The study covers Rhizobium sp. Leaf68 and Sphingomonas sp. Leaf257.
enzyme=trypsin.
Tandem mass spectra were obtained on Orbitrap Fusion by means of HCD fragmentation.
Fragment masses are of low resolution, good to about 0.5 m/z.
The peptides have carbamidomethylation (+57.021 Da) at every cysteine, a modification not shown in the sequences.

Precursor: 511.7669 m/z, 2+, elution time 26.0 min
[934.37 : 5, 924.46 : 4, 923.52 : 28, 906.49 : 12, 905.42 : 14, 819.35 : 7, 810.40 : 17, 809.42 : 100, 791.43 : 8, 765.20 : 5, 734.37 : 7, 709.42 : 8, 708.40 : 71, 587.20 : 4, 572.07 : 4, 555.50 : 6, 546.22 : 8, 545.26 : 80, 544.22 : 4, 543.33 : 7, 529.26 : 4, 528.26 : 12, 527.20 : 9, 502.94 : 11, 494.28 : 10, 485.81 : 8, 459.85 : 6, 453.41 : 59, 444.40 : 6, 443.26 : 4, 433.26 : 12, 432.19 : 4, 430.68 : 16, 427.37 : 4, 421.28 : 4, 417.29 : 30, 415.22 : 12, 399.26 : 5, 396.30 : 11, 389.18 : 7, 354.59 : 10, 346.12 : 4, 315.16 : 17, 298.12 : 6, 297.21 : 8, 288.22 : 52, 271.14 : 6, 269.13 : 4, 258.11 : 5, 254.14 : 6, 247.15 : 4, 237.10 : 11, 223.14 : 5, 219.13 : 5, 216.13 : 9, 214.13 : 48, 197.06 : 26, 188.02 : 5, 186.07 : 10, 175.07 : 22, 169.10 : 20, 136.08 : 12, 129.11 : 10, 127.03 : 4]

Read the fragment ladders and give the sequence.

Converting the precursor at m/z 511.7669 (2+) to neutral mass gives 1021.519 Da.

With water plus a proton (19.018) as the starting point, the y ladder from the C-terminus reads:
y1 175.07: +156.05 = R
y2 288.22: +113.15 = L/I
y3 417.29: +129.07 = E
y4 545.26: +127.97 = K/Q
y5 708.40: +163.14 = Y
y6 809.42: +101.02 = T
y7 923.52: +114.10 = N
Remainder from the last y ion to MH+: 99.01 = V

b series read N-terminus first; origin at a proton (1.007):
b2 214.13: +213.12 = a gap that may be G + R, or N + V (this step gives no order)
b3 315.16: +101.03 = T

VNTYQEIR is the matched peptide, and its calculated mass is 1021.519 Da. The ladders do not distinguish L from I or K from Q.

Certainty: confident
Interpreted peaks: 136.08 = Imm-Y | 175.07 = y1 | 186.07 = a2 | 197.06 = b2-17 | 214.13 = b2 | 271.14 = y2-17 | 288.22 = y2 | 297.21 = b3-18 | 315.16 = b3 | 396.30 = y6-18(2+) | 399.26 = y3-18 | 417.29 = y3 | 453.41 = y7-18(2+) | 502.94 = precursor-18(2+) | 528.26 = y4-17 | 529.26 = y4-17 M+1 | 545.26 = y4 | 546.22 = y4 M+1 | 708.40 = y5 | 709.42 = y5 M+1 | 791.43 = y6-18 | 809.42 = y6 | 810.40 = y6 M+1 | 905.42 = y7-18 | 923.52 = y7 | 924.46 = y7 M+1